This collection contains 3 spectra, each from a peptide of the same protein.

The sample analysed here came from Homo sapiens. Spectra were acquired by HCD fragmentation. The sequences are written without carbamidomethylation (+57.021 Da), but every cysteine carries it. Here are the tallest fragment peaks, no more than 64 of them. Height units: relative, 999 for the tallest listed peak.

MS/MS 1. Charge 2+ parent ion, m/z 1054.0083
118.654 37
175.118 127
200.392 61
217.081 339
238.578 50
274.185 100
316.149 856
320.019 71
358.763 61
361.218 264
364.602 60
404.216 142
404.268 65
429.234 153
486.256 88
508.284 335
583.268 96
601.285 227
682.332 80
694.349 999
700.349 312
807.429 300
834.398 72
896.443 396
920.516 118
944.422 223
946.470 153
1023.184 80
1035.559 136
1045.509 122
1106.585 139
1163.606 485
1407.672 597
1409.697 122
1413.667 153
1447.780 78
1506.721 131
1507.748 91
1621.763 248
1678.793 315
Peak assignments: y1 at 175.118, b2 at 217.081, y2 at 274.185, b3 at 316.149, y3 at 361.218, b4 at 429.234, b5 at 486.256, y4 at 508.284, b6-H2O at 583.268, b6 at 601.285, b7-H2O at 682.332, y6 at 694.349, b7 at 700.349, y7 at 807.429, y17²⁺ at 896.443, y8 at 920.516, b9 at 944.422, y9 at 1035.559, precursor-NH3²⁺ at 1045.509, y10 at 1106.585, y11 at 1163.606, y13 at 1407.672, b14 at 1413.667, y14 at 1506.721, y15 at 1621.763, y16 at 1678.793
Candidate: SEVIGDVDEGADLLGEFSVR
Est. probability: 99%
Next best: none close

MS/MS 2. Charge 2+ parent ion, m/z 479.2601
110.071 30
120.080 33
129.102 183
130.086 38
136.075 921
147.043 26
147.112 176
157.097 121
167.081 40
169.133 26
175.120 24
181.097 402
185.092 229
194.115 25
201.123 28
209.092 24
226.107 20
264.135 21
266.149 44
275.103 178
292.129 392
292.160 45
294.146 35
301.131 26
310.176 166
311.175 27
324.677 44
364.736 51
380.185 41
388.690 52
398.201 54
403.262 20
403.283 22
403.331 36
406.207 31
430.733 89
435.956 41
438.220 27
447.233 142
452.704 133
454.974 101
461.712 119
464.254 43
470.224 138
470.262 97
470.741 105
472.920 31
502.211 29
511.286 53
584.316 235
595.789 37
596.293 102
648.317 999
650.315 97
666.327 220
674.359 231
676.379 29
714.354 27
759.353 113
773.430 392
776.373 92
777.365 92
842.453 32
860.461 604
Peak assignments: immonium H at 110.071, y1-H2O at 129.102, y1-NH3 at 130.086, immonium Y at 136.075, y1 at 147.112, a2 at 157.097, b2-H2O at 167.081, b2 at 185.092, b3-H2O at 266.149, int HY at 301.131, y2 at 310.176, b6²⁺ at 324.677, b4 at 398.201, b7²⁺ at 406.207, y7²⁺ at 430.733, y3 at 447.233, b5 at 511.286, y5 at 674.359, y6 at 773.430, y7-H2O at 842.453, y7 at 860.461
Candidate: PSVNIHYK
Est. probability: 99%
Next best: none close

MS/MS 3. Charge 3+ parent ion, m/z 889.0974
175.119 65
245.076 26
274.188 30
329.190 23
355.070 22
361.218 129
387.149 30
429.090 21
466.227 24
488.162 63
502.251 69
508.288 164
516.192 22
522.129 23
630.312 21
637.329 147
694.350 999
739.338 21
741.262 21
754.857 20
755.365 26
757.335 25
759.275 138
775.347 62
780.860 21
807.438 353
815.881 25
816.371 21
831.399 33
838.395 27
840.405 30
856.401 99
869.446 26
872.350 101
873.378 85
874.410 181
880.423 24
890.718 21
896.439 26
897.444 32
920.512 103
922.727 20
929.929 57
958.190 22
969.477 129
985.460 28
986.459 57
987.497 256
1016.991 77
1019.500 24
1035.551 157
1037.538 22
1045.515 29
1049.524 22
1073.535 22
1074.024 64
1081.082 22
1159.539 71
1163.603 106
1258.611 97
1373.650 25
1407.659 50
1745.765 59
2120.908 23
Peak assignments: y1 at 175.119, int DE at 245.076, y2 at 274.188, y3 at 361.218, int GDVD at 387.149, b5 at 502.251, y4 at 508.288, y5 at 637.329, y6 at 694.350, b8-H2O at 757.335, b8 at 775.347, y7 at 807.438, b9-H2O at 856.401, b9 at 874.410, y17²⁺ at 896.439, y8 at 920.512, b10-H2O at 969.477, b10 at 987.497, y9 at 1035.551, b12 at 1159.539, y11 at 1163.603, b13 at 1258.611, b14 at 1373.650, y13 at 1407.659, b18 at 1745.765
Candidate: ELSTAGSEVIGDVDEGADLLGEFSVR
Est. probability: 99%
Next best: none close

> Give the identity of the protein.
C-Jun-amino-terminal kinase-interacting protein 3 (MAPK8IP3, Q9UPT6).

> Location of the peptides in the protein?
ELSTAGSEVIGDVDEGADLLGEFSVR (385-410), SEVIGDVDEGADLLGEFSVR (391-410), PSVNIHYK (594-601).

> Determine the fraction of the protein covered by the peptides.
34 out of 1336 residues (3%).